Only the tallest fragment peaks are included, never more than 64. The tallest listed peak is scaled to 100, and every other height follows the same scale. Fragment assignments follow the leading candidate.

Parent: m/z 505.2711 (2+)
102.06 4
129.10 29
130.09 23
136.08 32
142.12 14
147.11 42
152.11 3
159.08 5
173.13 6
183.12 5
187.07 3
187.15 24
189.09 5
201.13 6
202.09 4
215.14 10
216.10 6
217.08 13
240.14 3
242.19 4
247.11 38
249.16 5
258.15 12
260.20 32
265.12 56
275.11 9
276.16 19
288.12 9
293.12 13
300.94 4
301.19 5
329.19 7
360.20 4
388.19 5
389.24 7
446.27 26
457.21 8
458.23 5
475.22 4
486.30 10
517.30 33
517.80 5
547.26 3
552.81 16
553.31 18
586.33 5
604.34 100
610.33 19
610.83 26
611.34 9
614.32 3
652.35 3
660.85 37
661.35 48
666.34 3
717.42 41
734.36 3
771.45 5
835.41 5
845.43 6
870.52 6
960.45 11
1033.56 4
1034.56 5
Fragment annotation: 102.06 a1, 129.10 y1-H2O, 130.09 y1-NH3, 136.08 imm Y, 147.11 y1, 159.08 int SA, 173.13 int LS-CO, 183.12 int LS-H2O, 201.13 int LS, 216.10 int SAG, 258.15 y2-H2O, 265.12 a2, 275.11 b2-H2O, 276.16 y2, 293.12 b2, 329.19 int LSAG, 388.19 b3-H2O, 389.24 y3, 446.27 y4, 475.22 b4-H2O, 517.30 y5, 586.33 y6-H2O, 604.34 y6, 717.42 y7
Best candidate: EYLSAGLEK (prob. 99%)
Calculated monoisotopic mass: 1008.5128 Da
Precursor error: +14.7 ppm
Share of listed intensity explained: 53%
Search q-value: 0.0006
Protein match: Cysteine desulfurase family protein (RAK27_16265, A0AAW9JX89)
Species: Carnobacterium maltaromaticum
Measured neutral mass: 1008.528 Da
Stretches of unproven order: E1-Y2

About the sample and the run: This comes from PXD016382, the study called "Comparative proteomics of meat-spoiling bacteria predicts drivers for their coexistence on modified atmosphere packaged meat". Proteins were cut into peptides with trypsin. These are HCD spectra acquired on Q Exactive HF-X.